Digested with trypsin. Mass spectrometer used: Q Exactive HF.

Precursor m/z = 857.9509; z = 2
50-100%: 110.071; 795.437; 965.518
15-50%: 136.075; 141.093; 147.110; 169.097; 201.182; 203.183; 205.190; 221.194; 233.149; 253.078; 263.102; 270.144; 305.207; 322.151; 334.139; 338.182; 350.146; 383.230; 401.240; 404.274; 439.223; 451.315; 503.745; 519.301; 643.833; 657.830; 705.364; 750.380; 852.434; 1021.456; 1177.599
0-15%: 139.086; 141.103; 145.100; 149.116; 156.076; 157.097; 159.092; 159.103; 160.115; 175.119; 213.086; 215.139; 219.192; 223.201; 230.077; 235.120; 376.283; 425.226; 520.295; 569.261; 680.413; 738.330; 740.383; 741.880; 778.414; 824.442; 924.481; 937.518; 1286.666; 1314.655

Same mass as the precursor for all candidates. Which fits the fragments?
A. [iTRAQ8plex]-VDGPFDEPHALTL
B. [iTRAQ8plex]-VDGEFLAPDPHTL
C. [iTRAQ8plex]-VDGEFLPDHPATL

Candidate C. A count of matched b and y ions gives 4 for A, 8 for B and 12 for C.

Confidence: 0.99
Fragment assignments: 233.149 y(2) | 401.240 y(4) | 750.380 y(7) | 404.274 b(1) | 519.301 b(2) | 705.364 b(4) | 852.434 b(5) | 965.518 b(6) | 1177.599 b(8) | 1314.655 b(9) | 657.830 b(9)++ | 741.880 b(11)++ | 215.139 y(2)-H2O | 383.230 y(4)-H2O | 520.295 y(5)-H2O | 376.283 a(1) | 824.442 a(5) | 937.518 a(6) | 1286.666 a(9) | 270.144 int(PAT) | 334.139 int(GEF) | 350.146 int(PDH) | 110.071 H immonium